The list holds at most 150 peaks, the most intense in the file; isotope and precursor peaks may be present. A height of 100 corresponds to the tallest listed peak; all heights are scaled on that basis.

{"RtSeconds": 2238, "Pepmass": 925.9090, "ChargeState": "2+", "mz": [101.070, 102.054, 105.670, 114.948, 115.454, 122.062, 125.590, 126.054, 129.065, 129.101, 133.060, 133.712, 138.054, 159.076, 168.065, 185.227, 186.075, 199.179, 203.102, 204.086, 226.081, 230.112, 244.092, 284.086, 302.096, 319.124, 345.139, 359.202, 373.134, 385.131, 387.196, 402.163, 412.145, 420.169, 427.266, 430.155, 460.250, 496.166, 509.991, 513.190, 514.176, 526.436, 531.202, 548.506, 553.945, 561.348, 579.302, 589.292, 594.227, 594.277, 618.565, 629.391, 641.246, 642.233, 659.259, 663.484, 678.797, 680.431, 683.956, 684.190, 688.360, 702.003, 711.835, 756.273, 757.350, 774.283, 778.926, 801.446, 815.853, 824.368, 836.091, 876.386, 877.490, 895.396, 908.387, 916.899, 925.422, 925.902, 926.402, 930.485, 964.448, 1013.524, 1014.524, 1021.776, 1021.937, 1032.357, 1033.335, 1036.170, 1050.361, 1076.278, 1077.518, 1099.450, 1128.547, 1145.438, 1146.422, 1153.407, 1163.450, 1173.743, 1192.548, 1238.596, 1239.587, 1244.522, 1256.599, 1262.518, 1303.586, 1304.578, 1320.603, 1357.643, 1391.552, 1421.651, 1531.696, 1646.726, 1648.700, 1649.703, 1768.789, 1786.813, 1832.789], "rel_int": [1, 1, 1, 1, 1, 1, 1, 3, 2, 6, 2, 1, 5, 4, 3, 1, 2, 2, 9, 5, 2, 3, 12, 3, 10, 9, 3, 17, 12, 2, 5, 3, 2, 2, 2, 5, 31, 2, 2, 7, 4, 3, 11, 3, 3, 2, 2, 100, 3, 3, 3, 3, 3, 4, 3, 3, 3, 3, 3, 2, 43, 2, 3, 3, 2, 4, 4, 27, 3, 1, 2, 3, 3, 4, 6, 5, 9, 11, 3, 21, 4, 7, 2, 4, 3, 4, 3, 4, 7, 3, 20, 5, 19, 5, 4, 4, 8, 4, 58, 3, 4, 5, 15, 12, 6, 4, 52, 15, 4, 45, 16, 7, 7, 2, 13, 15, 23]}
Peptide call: GEDQTQDM(+15.99)ELVETRPS (confidence 99%)
PTMs: oxidation on M8
Monoisotopic mass: 1849.8000 Da
Mass error: +1.9 ppm
Explained intensity: 73%
Backbone bonds with an ion: 12 of 15
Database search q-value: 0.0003
Neutral mass: 1849.803 Da
Ions assigned:
y2+	203.102
y3+	359.202
y4+	460.250
y5+	589.292
y6+	688.360
y7+	801.446
y8+	930.485
y9+	1077.518
y10+	1192.548
y11+	1320.603
y12+	1421.651
b3+	302.096
b4+	430.155
b5+	531.202
b6+	659.259
b7+	774.283
b9+	1050.361
b10+	1163.450
b11+	1262.518
b12+	1391.552
b14+	1648.700
y9-CH4SO+	1013.524
y10-CH4SO+	1128.547
y11-CH4SO+	1256.599
y11-NH3+	1303.586
y13-H2O+	1531.696
y14-H2O+	1646.726
b3-H2O+	284.086
b4-H2O+	412.145
b5-H2O+	513.190
b5-NH3+	514.176
b6-H2O+	641.246
b6-NH3+	642.233
b7-H2O+	756.273
b9-H2O+	1032.357
b9-NH3+	1033.335
b10-CH4SO+	1099.450
b10-H2O+	1145.438
b10-NH3+	1146.422
b14-H2O++	815.853
a2+	159.076
a4+	402.163
parent-H2O++	916.899
parent++	925.902
int QT	230.112
int DQ	244.092
int DQT	345.139
int EDQ	373.134
int ETR	387.196
imm(Q)	101.070
imm(E)	102.054
parent++ iso1	926.402
y9-CH4SO+ iso1	1014.524
b14+ iso1	1649.703

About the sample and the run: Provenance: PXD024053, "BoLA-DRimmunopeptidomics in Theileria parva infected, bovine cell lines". Sampled organism(s): Bos taurus. The samples were not digested with a protease.